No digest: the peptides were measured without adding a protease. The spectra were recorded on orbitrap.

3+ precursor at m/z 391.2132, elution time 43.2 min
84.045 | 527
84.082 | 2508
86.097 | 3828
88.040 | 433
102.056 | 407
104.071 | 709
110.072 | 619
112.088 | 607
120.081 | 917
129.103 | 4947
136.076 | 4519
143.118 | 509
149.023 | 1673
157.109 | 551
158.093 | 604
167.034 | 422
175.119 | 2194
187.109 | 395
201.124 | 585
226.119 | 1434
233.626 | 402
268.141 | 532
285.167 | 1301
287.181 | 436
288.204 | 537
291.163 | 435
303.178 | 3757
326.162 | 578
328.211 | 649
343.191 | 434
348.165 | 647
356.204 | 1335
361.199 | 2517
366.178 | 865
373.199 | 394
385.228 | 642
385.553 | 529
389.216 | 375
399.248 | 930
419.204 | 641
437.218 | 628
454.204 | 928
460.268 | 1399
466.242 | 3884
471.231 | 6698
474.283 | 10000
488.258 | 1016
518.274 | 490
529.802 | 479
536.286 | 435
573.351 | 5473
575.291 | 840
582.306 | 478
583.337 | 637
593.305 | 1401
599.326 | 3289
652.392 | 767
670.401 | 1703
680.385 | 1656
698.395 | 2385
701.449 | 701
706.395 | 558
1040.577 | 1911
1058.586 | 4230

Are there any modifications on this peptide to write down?
Nope.

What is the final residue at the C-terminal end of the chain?
R, arginine.

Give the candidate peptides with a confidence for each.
{"EVHAVGLYGAR": 0.99}

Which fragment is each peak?
84.045 E-H2O immonium, 86.097 L/I immonium, 102.056 a1+, 110.072 H immonium, 112.088 R-NH3 immonium, 136.076 Y immonium, 157.109 y1-H2O+, 158.093 y1-NH3+, 175.119 y1+, 201.124 a2+, 233.626 y4++, 303.178 y3+, 348.165 b3-H2O+, 366.178 b3+, 419.204 b4-H2O+, 437.218 b4+, 466.242 y4+, 518.274 b5-H2O+, 536.286 b5+, 575.291 b6-H2O+, 593.305 b6+, 706.395 b7+
Looks chimeric with: RQADKVWRL/3 at m/z 391.23, with 285.167 b2+, 288.204 y2+, 356.204 b3+, 471.231 b4+, 474.283 y3+, 573.351 y4+, 599.326 b5+, 698.395 b6+, 701.449 y5+, 1040.577 b8+